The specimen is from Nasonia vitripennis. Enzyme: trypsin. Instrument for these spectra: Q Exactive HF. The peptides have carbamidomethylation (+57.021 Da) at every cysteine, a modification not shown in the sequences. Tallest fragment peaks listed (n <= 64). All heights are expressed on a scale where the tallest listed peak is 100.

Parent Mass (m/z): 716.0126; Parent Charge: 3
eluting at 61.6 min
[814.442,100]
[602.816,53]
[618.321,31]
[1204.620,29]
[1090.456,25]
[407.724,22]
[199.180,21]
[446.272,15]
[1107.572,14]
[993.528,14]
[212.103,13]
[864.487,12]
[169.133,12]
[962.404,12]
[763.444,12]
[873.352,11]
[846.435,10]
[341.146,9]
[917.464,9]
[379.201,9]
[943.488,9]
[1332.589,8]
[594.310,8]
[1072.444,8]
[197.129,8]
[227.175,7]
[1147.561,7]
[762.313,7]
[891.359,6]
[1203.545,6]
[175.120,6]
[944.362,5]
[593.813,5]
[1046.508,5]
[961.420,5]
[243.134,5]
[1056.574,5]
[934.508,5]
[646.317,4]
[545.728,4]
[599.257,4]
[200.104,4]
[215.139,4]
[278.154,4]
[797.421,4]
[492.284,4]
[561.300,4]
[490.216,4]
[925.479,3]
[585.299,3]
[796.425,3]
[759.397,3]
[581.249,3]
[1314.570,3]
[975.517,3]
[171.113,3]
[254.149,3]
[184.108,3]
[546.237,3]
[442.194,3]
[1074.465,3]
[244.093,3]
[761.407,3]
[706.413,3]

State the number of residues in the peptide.
It has 20 residues.

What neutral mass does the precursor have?
2145.016 Da; that is (m/z − 1.00728) times 3.

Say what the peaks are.
y1 +R at 175.120; y4 +ASL at 446.272; y5 +D at 561.300; y6 +G at 618.321; y8 +PV at 814.442; y8++ at 407.724; y9 +E at 943.488; y10 +L at 1056.574; b3 +EGG at 244.093; b6 +FAH at 599.257; b7 +Y at 762.313; b8 +E at 891.359; b9 +A at 962.404; b10 +Q at 1090.456; b10++ at 545.728; b11 +L at 1203.545; b12 +E at 1332.589; y8-H2O at 796.425; y8-NH3 at 797.421; y9-H2O at 925.479; b6-H2O at 581.249; b8-H2O at 873.352; b10-H2O at 1072.444; b12-H2O at 1314.570; int(PV-CO) at 169.133; int(PV) at 197.129; int(AQ) at 200.104; int(LE-CO) at 215.139; int(LE) at 243.134; int(PVG) at 254.149

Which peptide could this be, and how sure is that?
EGGFAHYEAQLEPVGDASLR (prob. 99%)
Another precursor seems to contribute: IIPNETGTLITMK (2+, m/z 715.90): b2 at 227.175; y2 at 278.154; y3 at 379.201; y4 at 492.284; y6 at 706.413; y8 at 864.487; y9 at 993.528; y10 at 1107.572; y11 at 1204.620